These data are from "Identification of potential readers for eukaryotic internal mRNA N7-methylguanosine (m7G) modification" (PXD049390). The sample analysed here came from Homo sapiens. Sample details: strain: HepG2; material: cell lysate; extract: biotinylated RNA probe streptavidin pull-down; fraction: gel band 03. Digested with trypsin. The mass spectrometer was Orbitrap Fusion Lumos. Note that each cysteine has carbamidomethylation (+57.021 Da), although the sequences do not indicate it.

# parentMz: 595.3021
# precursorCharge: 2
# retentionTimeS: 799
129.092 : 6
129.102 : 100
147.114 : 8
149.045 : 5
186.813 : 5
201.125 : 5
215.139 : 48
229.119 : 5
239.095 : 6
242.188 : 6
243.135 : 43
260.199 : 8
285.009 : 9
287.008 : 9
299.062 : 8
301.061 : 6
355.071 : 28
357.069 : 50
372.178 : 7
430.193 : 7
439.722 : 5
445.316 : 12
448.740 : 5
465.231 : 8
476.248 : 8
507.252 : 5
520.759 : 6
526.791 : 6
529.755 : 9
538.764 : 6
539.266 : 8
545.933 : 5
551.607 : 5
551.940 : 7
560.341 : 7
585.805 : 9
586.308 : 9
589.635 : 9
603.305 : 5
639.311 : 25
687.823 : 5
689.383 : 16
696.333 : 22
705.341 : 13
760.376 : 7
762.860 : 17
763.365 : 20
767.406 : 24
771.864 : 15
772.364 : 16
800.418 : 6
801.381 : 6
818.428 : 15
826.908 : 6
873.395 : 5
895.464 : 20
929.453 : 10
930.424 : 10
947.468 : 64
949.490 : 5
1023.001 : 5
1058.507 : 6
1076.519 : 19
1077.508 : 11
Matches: {"LEEEEDGKLK": "confident, 99%"}
Mass error: +1.9 ppm | Matched intensity: 47% | Bonds covered: 8 of 9 | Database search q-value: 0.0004 | From protein: DNA topoisomerase 1 (TOP1, P11387) | Species: Homo sapiens | Observed mass: 1188.590 Da
Interpreted peaks: {"129.10": "y1-H2O", "147.11": "y1", "215.14": "a2", "242.19": "y2-H2O", "243.14": "b2", "260.20": "y2", "372.18": "b3", "430.19": "internal EDGK", "445.32": "y4", "465.23": "y8-H2O++", "529.76": "y9-H2O++", "538.76": "y9++", "539.27": "y9++ 13C", "560.34": "y5", "689.38": "y6", "800.42": "y7-H2O", "818.43": "y7", "929.45": "y8-H2O", "947.47": "y8", "1058.51": "y9-H2O", "1076.52": "y9"}